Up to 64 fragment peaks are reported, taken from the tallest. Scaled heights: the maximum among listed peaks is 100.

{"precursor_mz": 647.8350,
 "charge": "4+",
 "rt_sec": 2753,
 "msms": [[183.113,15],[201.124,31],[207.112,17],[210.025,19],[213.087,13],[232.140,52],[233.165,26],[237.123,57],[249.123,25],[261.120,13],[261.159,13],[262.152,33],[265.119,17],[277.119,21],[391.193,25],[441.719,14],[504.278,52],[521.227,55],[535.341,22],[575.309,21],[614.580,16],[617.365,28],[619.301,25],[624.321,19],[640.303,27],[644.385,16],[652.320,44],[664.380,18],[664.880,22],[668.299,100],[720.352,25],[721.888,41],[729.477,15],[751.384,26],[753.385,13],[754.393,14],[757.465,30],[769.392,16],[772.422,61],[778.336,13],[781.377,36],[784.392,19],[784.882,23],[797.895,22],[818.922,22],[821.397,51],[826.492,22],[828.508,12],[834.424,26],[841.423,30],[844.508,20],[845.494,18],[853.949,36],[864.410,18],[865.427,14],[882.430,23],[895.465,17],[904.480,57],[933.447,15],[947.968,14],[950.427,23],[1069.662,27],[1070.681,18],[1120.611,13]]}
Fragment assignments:
233.165 FI-CO internal
237.123 TY-CO internal
261.120 b4++
261.159 FI internal
262.152 y2
265.119 TY internal
391.193 y3
441.719 b7++
504.278 y4
521.227 b4
535.341 y9++
617.365 y5
640.303 a5
664.380 y11++
664.880 y11++ iso1
668.299 b5
721.888 y12++
753.385 a6
772.422 y13++
781.377 b6
853.949 y14++
864.410 b7-H2O
882.430 b7
895.465 y15-H2O++
904.480 y15++
1069.662 y9
Likeliest peptide: RGFC(cam)FITYTDEEPVKKLLESR (confidence 99%)
PTMs: carbamidomethylation on C4 | Molecular formula: C116H182N30O35S | Calculated monoisotopic mass: 2587.3105 Da | Precursor error: +0.2 ppm | Bond coverage: 12 of 20 | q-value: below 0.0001 | Protein match: Heterogeneous nuclear ribonucleoprotein D-like (HNRNPDL, O14979) | Position in protein: 274-294 | Species: Homo sapiens | Measured neutral mass: 2587.311 Da | Residues whose order the peaks leave open: R1-C4, P13-K16, S20-R21

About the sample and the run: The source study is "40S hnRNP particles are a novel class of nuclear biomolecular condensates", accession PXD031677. The sample under study is from Homo sapiens. Proteins were proteolysed with trypsin.